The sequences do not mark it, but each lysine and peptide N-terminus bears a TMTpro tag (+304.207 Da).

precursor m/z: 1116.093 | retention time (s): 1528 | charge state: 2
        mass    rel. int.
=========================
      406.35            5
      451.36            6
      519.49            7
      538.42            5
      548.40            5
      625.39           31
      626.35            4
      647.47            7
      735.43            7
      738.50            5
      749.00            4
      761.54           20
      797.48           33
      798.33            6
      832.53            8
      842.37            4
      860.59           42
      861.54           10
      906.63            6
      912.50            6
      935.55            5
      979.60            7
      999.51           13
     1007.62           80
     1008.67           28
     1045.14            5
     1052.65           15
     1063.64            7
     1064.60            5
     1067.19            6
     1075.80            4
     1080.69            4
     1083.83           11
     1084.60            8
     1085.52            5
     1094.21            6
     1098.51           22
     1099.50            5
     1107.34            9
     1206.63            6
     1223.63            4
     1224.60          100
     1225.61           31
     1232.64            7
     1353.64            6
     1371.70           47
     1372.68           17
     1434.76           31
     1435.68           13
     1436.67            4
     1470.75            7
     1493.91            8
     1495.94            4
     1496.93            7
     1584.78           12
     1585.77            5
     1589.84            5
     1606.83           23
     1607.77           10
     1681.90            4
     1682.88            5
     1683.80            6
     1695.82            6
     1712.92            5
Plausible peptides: {"TIQNVFPQSDGDSSK": "99%"}
PTMs: only the fixed ones | Calculated monoisotopic mass: 2230.1727 Da | Intensity explained: 78% | Cleavages seen: 12 of 14 | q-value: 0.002 | Organism: Homo sapiens | Precursor neutral mass: 2230.171 Da | Cleavage: one end was not made by the enzyme | Residues whose order the peaks leave open: P7-Q8, G11-D12
Assignments: 1224.60 -> y9+, 1007.62 -> b6+, 1371.70 -> y10+, 860.59 -> b5+, 797.48 -> y5+, 1225.61 -> y9+ iso1, 1434.76 -> b10+, 625.39 -> y3+, 1008.67 -> b6+ iso1, 1606.83 -> b12+, 761.54 -> b4+, 1372.68 -> y10+ iso1, 1435.68 -> b10+ iso1, 999.51 -> y7+, 1584.78 -> y12+, 861.54 -> b5+ iso1, 1607.77 -> b12+ iso1, 1107.34 -> p-H2O++, 832.53 -> a5+, 979.60 -> a6+, 1470.75 -> y11+, 519.49 -> b2+, 647.47 -> b3+, 1232.64 -> b8+, 1206.63 -> y9-H2O+, 912.50 -> y6+, 798.33 -> y5+ iso1, 1353.64 -> y10-H2O+, 1695.82 -> y13-NH3+, 451.36 -> y1+, 406.35 -> b1+, 1585.77 -> y12+ iso1, 538.42 -> y2+, 1589.84 -> b12-NH3+, 1712.92 -> y13+, 626.35 -> y3+ iso1

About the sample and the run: Biological source: Homo sapiens. Conditions of this sample: strain: HEK293T; material: cultured cells; extract: AHA-labelled newly synthesized proteins, streptavidin enrichment. Digestion enzyme: trypsin. Instrument and fragmentation method: Orbitrap Fusion Lumos, CID. Low-resolution MS/MS; allow 0.5 m/z on fragment masses.